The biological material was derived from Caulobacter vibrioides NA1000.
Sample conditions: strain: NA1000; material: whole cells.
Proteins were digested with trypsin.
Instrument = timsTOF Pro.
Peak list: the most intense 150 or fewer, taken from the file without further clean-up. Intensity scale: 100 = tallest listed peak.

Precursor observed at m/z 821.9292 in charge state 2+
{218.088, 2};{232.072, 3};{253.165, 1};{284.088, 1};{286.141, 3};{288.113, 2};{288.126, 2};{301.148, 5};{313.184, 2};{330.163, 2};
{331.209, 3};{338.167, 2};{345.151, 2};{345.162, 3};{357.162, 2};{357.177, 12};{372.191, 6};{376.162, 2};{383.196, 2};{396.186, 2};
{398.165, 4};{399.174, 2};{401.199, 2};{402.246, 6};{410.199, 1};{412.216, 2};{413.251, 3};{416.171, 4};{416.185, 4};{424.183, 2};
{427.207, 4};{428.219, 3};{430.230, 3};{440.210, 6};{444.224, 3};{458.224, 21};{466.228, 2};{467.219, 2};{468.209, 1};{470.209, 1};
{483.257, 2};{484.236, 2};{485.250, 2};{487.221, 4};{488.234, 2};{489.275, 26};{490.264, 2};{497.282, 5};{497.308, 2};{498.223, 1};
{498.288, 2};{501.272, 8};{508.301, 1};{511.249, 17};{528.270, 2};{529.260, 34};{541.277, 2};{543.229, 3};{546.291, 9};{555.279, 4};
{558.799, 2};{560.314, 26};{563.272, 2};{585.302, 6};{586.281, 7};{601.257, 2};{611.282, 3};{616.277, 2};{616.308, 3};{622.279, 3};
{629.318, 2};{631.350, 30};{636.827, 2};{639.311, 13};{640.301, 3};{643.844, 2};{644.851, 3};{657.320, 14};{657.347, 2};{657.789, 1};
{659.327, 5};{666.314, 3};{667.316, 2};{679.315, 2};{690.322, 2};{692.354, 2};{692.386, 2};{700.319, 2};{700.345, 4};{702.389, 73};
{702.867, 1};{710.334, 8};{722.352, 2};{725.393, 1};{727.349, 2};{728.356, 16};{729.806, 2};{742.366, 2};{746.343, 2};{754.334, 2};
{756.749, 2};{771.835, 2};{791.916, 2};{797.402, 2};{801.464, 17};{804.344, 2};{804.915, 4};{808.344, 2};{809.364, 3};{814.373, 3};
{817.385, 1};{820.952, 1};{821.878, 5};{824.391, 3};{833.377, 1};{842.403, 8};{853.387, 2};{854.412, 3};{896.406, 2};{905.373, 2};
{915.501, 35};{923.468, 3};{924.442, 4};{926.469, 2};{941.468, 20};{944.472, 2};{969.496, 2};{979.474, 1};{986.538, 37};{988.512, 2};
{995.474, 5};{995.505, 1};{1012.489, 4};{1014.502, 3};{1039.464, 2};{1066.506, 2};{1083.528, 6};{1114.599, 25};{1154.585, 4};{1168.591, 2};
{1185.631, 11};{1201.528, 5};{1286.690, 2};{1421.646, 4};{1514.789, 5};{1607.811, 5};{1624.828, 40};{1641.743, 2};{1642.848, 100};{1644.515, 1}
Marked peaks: 286.141 GLD internal, 301.148 TAQ internal, 330.163 LDT internal, 331.209 y3, 357.177 b4, 402.246 y4, 430.230 a5, 440.210 b5-H2O, 458.224 b5, 489.275 y5, 511.249 b6-H2O, 529.260 b6, 560.314 y6, 631.350 y7, 639.311 b7-H2O, 643.844 y14²⁺, 657.320 b7, 692.354 y15-H2O²⁺, 702.389 y8, 728.356 b8, 801.464 y9, 824.391 b9-H2O, 842.403 b9, 915.501 y10, 924.442 b10-NH3, 941.468 b10, 986.538 y11, 995.474 b11-NH3, 1066.506 b12-NH3, 1114.599 y12, 1154.585 b13, 1185.631 y13, 1286.690 y14, 1514.789 y16, 1642.848 p
Rank 1: AGLDTAQANVAAASAGVR - 0.99
Mass error: +0.2 ppm
Cleavages seen: 13 of 17
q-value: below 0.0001
Source protein: RND family efflux transporter, MFP subunit (CCNA_00979, A0A0H3C6V7)
Protein's organism: Caulobacter vibrioides
Residues the ladder does not order: A1-G2, L3-D4, G16-R18